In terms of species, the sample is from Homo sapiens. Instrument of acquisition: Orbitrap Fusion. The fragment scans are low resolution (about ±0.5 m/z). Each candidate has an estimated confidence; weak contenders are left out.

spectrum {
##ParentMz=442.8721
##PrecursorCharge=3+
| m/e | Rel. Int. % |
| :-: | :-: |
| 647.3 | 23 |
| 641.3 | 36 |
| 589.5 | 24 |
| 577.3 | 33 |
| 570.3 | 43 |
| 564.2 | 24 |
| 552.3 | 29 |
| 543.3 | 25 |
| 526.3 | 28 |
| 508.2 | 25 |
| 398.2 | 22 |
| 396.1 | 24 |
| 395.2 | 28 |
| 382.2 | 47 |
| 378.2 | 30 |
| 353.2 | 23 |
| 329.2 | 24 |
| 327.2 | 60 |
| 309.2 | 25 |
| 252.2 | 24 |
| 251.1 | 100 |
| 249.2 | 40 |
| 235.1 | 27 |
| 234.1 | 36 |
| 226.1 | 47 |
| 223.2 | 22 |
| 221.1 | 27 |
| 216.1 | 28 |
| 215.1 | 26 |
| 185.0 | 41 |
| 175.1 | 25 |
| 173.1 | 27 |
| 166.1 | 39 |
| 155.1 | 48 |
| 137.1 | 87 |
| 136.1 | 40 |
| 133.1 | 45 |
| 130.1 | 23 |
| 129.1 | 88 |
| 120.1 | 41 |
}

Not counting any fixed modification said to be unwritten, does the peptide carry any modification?
Yes, the following: carbamidomethylation on C6 and a heavy SILAC label on K12.

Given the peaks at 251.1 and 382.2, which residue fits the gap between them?
The spacing of 131.1 matches methionine (M), whose residue mass is 131.0.

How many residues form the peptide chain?
Peptide length = 12 residues.

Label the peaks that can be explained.
137.1 y1-H2O, 155.1 y1, 221.1 y4 2+, 223.2 a2, 226.1 y2, 251.1 b2, 309.2 y3-H2O, 327.2 y3, 382.2 b3, 508.2 b5-H2O, 526.3 b5, 552.3 y5-H2O, 570.3 y5, 641.3 y6

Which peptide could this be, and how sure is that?
1. IHMGSC[+57.0215]AENTAK[+8.0142] (prob. 99%)

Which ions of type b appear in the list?
b2, b3 and b5.

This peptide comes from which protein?
Acetyl-CoA acetyltransferase, mitochondrial (ACAT1, P24752), residues 191 to 202.

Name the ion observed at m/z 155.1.
m/z 155.1 = y1; the last residue (K), charge 1+.

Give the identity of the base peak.
That peak, m/z 251.1, is b2: the first 2 residues (IH), charge 1+.